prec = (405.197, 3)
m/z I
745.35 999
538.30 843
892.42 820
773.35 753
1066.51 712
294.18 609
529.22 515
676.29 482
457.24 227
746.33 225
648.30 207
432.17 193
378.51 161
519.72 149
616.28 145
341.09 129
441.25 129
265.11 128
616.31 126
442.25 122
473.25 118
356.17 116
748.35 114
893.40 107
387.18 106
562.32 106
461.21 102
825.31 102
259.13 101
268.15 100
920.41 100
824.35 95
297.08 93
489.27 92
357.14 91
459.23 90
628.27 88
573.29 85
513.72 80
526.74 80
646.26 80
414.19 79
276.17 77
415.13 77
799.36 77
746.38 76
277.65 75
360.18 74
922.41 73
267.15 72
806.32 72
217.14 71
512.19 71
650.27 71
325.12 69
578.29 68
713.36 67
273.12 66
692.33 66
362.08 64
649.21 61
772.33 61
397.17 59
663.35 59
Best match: FPC[Carbamidomethyl]RDPFFK
Estimated confidence: fairly high, 90%
Next best: none
Modifications: carbamidomethylation on C3
Chemical formula: C58H80N14O13S
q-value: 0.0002
Measured neutral mass: 1212.569 Da
Peak annotations: 276.17 (y2-18) | 294.18 (y2) | 387.18 (b6^2+) | 414.19 (int PC[Carbamidomethyl]R) | 432.17 (int C[Carbamidomethyl]RD) | 441.25 (y3) | 529.22 (int PC[Carbamidomethyl]RD) | 538.30 (y4) | 648.30 (a5) | 676.29 (b5) | 745.35 (a6) | 773.35 (b6) | 892.42 (a7) | 920.41 (b7) | 1066.51 (y8)

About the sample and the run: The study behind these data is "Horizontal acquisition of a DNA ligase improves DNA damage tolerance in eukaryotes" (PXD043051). The sample is from Adineta vaga. Sample details: material: whole animal soluble protein extract. Proteins were digested with trypsin. MS instrument: timsTOF Pro.